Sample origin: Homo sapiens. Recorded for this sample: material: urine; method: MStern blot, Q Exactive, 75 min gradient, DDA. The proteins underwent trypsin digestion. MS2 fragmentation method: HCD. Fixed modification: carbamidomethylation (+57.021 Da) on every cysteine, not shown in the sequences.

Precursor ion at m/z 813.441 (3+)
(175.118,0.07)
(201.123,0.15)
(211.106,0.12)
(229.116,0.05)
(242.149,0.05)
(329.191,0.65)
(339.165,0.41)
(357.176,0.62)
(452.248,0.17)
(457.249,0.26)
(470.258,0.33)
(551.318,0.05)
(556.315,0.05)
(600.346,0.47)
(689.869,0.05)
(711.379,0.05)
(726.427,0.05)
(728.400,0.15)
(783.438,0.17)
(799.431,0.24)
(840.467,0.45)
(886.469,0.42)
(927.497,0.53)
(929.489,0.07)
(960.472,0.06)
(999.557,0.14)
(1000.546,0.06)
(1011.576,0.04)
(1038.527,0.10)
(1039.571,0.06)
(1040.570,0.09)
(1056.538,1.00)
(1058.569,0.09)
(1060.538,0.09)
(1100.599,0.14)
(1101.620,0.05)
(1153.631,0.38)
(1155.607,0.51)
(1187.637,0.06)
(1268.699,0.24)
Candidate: ISSLRPQ[+0.9840]GLSNPSTLSAQPQLSR (more likely than not, 70%); alternatively ISSLRPQGLSNPSTLSAQPQLSR with an M+1 precursor (less likely, 30%)
Protein match: Macrophage colony-stimulating factor 1 (CSF1, P09603)
Fragment ions (top candidate):
mz,ion
175.118,y1
201.123,b2
600.346,y5
711.379,y6-NH3
728.400,y6
783.438,b7
799.431,y7
840.467,b8
886.469,y8
999.557,y9
1040.570,b10
1100.599,y10
1187.637,y11